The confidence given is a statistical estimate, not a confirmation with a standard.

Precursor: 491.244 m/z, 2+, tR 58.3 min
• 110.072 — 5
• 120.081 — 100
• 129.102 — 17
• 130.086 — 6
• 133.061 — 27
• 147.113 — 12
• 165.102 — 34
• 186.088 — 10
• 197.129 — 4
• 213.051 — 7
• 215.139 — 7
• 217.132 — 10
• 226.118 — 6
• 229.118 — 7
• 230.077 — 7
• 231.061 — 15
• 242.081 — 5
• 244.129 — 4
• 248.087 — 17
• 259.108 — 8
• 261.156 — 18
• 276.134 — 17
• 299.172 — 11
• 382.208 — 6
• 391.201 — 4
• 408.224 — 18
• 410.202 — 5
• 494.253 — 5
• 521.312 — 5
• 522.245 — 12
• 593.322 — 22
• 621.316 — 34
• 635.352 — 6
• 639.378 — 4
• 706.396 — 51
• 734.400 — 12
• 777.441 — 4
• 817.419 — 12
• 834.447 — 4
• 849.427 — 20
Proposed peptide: RFSMVIDN
Probability: 0.99
Not ruled out: nothing close
Formula: C42H68N12O13S | Cleavages seen: 4 of 7 | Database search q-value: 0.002 | Order taken from the database: R1-M4
Labelled peaks:
* 133.061 = y1+
* 248.087 = y2+
* 522.245 = b4+
* 621.316 = b5+
* 734.400 = b6+
* 849.427 = b7+
* 230.077 = y2-H2O+
* 231.061 = y2-NH3+
* 494.253 = a4+
* 593.322 = a5+
* 229.118 = internal ID
* 120.081 = imm. F

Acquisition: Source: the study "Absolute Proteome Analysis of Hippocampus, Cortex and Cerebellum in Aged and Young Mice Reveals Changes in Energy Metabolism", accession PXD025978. Origin (species): Mus musculus. Recorded for this sample: strain: C57BL/10J; extract: SDS lysate, MED FASP LysC and trypsin digest. Protease for the digest: trypsin. Instrument = Q Exactive HF; fragmentation = HCD.